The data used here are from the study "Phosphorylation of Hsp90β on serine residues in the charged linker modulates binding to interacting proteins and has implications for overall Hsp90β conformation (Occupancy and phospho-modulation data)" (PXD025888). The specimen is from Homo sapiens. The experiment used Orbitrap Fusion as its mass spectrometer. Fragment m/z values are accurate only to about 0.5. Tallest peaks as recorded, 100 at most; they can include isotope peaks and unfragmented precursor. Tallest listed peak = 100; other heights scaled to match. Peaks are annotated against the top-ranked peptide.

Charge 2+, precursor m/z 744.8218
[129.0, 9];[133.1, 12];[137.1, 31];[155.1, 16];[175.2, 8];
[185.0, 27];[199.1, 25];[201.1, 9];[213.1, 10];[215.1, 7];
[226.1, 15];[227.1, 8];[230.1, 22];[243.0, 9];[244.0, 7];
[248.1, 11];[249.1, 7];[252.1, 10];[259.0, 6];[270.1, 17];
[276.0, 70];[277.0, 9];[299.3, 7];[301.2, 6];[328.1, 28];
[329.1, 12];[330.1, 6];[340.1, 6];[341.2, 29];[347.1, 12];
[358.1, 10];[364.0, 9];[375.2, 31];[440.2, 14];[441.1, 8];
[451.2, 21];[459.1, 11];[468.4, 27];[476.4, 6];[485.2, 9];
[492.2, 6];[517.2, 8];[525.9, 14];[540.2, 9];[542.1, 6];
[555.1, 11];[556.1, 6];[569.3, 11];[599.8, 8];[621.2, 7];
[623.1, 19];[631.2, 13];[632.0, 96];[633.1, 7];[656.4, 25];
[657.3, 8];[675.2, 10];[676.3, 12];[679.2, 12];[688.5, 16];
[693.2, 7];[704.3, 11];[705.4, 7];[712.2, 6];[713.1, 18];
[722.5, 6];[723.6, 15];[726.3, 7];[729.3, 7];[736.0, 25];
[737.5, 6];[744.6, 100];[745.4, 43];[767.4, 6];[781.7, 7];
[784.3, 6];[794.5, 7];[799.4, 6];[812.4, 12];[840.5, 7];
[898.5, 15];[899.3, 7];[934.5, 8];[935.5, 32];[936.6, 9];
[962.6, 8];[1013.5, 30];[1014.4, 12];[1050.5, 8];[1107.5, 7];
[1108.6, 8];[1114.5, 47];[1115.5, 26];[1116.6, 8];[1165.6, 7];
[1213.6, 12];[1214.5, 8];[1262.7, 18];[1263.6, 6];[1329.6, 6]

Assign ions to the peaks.
y(1) +K[Label:13C(6)15N(2)] 155.1; y(2) +D 270.1; y(3) +A 341.2; y(4) +V 440.2; y(5) +E 569.3; y(6) +S 656.4; y(7) +Q 784.3; y(8) +N 898.5; y(9) +D 1013.5; y(10) +T 1114.5; y(11) +V 1213.6; b(2) +C[Carbamidomethyl]D 276.0; b(3) +V 375.2; y(1)-H2O 137.1; y(2)-H2O 252.1; y(7)-NH3 767.4; a(1) 133.1; a(2) 248.1; a(3) 347.1; precursor-H2O 2+ 736.0; y(6) isotope 657.3; y(8) isotope 899.3; y(9) isotope 1014.4; y(10) isotope 1115.5; y(11) isotope 1214.5

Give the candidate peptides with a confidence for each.
1. C[Carbamidomethyl]DVTDNQSEVADK[Label:13C(6)15N(2)] (0.99)

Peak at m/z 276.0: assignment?
The peak at m/z 276.0 is assigned to b(2), which represents the first 2 residues (CD), charge 1+.

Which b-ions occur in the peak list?
b2 and b3.

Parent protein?
Nuclear pore complex protein Nup93 (NUP93, Q8N1F7), residues 397 to 409.